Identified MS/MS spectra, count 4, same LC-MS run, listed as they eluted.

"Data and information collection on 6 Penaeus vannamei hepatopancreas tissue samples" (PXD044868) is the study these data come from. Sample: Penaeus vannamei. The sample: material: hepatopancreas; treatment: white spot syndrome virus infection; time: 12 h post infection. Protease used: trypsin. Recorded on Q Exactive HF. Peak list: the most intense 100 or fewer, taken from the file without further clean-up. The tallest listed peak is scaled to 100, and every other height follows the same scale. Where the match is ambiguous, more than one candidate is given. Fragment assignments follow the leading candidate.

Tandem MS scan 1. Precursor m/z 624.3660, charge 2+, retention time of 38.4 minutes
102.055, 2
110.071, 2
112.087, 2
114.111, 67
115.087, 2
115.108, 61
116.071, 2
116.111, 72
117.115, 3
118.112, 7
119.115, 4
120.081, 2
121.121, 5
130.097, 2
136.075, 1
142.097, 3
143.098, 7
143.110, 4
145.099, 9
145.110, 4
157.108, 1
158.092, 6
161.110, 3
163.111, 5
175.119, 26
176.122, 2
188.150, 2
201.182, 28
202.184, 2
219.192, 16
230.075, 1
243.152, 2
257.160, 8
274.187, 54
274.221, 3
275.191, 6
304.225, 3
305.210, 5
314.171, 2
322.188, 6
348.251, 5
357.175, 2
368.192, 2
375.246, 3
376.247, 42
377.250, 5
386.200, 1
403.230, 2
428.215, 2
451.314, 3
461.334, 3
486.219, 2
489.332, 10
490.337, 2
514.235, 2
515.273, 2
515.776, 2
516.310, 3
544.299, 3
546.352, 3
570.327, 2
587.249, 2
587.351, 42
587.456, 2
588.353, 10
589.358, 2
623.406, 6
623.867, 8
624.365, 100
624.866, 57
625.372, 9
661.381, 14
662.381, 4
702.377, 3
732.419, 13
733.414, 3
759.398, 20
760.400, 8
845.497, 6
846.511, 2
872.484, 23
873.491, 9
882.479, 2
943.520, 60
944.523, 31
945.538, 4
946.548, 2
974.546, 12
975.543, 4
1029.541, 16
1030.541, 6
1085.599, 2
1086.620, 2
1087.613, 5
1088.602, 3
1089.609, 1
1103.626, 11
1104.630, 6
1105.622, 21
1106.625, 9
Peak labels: y1 +R at 175.119; y2 +V at 274.187; y3 +E at 403.230; y4 +L at 516.310; y5 +A at 587.351; y6 +N(deam) at 702.377; y7 +G at 759.398; y8 +I at 872.484; b1 +(itraq8)-A at 376.247; b2 +I at 489.332; b3 +G at 546.352; b4 +N(deam) at 661.381; b5 +A at 732.419; b6 +L at 845.497; b7 +E at 974.546; y1-H2O at 157.108; y1-NH3 at 158.092; y2-NH3 at 257.160; y3-NH3 at 386.200; y5-NH3 at 570.327; a1 at 348.251; a2 at 461.334; a7 at 946.548; parent++ at 624.365; int(ALE) at 314.171; int(IGN(deam)A) at 357.175; imm. E at 102.055; imm. R-NH3 at 112.087; cleaved tag at 305.210; reporter at 114.111; reporter at 115.108; reporter at 116.111; reporter at 117.115; reporter at 118.112; reporter at 119.115; reporter at 121.121; y1 13C at 176.122; y2 13C at 275.191; b1 13C at 377.250; b2 13C at 490.337; y5 13C at 588.353; y5 13C2 at 589.358; parent++ 13C at 624.866; parent++ 13C2 at 625.372; b4 13C at 662.381; y7 13C at 760.400; y8 13C at 873.491; b7 13C at 975.543
Possible sequences:
  (itraq8)-AIGN(deam)ALEVR	0.99

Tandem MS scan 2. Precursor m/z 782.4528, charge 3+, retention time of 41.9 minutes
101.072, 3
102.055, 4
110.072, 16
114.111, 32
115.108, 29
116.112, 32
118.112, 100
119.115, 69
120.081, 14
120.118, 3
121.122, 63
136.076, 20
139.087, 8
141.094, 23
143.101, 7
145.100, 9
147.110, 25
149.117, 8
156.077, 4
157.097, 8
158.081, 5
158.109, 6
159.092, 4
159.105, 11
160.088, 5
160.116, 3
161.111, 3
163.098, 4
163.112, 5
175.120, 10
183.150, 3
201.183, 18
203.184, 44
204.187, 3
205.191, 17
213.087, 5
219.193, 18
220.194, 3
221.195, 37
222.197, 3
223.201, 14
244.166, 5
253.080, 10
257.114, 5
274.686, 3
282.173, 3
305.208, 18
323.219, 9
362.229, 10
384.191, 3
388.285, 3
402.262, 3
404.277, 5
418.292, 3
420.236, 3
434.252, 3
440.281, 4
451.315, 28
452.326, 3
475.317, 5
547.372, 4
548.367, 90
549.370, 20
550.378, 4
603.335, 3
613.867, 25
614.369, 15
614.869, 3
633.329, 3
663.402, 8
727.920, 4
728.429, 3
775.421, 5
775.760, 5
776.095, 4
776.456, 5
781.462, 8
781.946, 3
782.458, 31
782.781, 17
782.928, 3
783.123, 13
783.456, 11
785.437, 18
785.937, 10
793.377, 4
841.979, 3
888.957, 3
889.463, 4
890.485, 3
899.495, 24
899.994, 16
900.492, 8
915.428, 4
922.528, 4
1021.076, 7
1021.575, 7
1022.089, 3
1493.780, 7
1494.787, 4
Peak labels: y1 +K(itraq8) at 451.315; y2 +P at 548.367; y2++ at 274.686; y3 +D at 663.402; b1 +(itraq8)-G at 362.229; b2 +L at 475.317; b6++ at 613.867; b8++ +VE at 727.920; b9++ +D at 785.437; b10++ +I at 841.979; b11++ +D at 899.495; b11-H2O++ at 890.485; parent-H2O+++ at 776.456; imm. E at 102.055; reporter at 114.111; reporter at 115.108; reporter at 116.112; reporter at 118.112; reporter at 119.115; reporter at 120.118; reporter at 121.122; y2 13C at 549.370; y2 13C2 at 550.378; b6++ 13C at 614.369; b6++ 13C2 at 614.869; b9++ 13C at 785.937; b11++ 13C at 899.994; b11++ 13C2 at 900.492
Possible sequences:
  (itraq8)-GLGK(itraq8)FDVEDIDPK(itraq8)	0.99

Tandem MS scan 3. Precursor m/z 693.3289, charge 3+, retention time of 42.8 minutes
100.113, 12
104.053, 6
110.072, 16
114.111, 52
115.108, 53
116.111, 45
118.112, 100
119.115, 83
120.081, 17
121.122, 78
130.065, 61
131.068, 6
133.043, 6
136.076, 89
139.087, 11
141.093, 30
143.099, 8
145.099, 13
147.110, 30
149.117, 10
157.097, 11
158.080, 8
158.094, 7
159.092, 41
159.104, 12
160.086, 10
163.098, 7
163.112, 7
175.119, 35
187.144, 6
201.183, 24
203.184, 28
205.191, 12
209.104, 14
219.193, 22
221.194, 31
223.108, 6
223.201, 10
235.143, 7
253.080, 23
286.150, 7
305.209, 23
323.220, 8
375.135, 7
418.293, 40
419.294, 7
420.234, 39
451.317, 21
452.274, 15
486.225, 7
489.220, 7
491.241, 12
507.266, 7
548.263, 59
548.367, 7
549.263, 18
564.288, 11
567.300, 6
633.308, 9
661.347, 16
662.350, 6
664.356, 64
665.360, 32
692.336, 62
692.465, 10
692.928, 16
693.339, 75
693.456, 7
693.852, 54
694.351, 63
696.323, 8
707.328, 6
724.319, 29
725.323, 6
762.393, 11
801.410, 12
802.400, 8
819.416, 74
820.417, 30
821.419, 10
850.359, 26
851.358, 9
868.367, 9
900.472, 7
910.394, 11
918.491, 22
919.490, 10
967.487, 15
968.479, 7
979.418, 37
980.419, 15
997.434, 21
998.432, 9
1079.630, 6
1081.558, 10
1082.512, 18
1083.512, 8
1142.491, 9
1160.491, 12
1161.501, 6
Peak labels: y1 +R at 175.119; y4 +GMQ at 491.241; y5 +G at 548.263; y6 +I at 661.347; y7 +T at 762.393; y8 +G at 819.416; y9 +V at 918.491; y10 +Y at 1081.558; b1 +(itraq8)-D at 420.234; b2 +S at 507.266; b3 +G at 564.288; b4 +C(cam) at 724.319; b5 +W at 910.394; b6 +S at 997.434; b7 +Y at 1160.491; y1-NH3 at 158.094; y2-NH3 at 286.150; y3-NH3++ at 209.104; y8-H2O at 801.410; y8-NH3 at 802.400; y9-H2O at 900.472; b6-H2O at 979.418; b7-H2O at 1142.491; int(VG) at 157.097; imm. M at 104.053; imm. C(cam) at 133.043; imm. Y at 136.076; imm. W at 159.092; reporter at 114.111; reporter at 115.108; reporter at 116.111; reporter at 118.112; reporter at 119.115; reporter at 121.122; y5 13C at 549.263; y6 13C at 662.350; b4 13C at 725.323; y8 13C at 820.417; y8 13C2 at 821.419; y9 13C at 919.490; b6-H2O 13C at 980.419; b6 13C at 998.432; b7 13C at 1161.501
Possible sequences:
  (itraq8)-DSGC(cam)WSYVGTIGGMQR	0.99

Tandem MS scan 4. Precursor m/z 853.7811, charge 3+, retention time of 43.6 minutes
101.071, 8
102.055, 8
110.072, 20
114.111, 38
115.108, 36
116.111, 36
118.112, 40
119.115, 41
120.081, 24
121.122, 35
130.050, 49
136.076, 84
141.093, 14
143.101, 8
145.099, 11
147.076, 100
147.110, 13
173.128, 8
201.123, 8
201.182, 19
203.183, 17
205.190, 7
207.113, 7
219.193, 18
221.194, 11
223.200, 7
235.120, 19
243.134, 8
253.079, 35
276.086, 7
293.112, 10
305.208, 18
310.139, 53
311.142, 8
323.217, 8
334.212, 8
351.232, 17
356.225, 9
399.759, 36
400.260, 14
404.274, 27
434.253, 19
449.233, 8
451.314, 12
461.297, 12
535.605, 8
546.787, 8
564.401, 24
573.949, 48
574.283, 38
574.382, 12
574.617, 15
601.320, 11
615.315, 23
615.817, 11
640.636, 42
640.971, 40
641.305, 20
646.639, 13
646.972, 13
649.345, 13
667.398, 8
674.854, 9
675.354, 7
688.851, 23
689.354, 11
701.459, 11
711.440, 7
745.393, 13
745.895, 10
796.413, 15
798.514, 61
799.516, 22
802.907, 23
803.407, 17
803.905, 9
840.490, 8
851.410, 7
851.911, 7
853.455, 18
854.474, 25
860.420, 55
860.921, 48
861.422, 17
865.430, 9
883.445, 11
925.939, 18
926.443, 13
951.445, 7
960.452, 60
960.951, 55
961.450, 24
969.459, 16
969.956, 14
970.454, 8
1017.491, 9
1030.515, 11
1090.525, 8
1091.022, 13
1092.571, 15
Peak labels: y2 +K(itraq8)L at 564.401; y3 +H at 701.459; y3++ at 351.232; y4 +P at 798.514; y4++ at 399.759; b1 +(itraq8)-E at 434.253; b3 +SQ at 649.345; b4 +F at 796.413; b5 +S at 883.445; b6 +F at 1030.515; b5-H2O at 865.430; imm. Q at 101.071; imm. E at 102.055; imm. H at 110.072; reporter at 114.111; reporter at 115.108; reporter at 116.111; reporter at 118.112; reporter at 119.115; reporter at 121.122; y4++ 13C at 400.260; y4 13C at 799.516
Possible sequences:
  (itraq8)-ESQFSFTADDDTIPHK(itraq8)L	0.99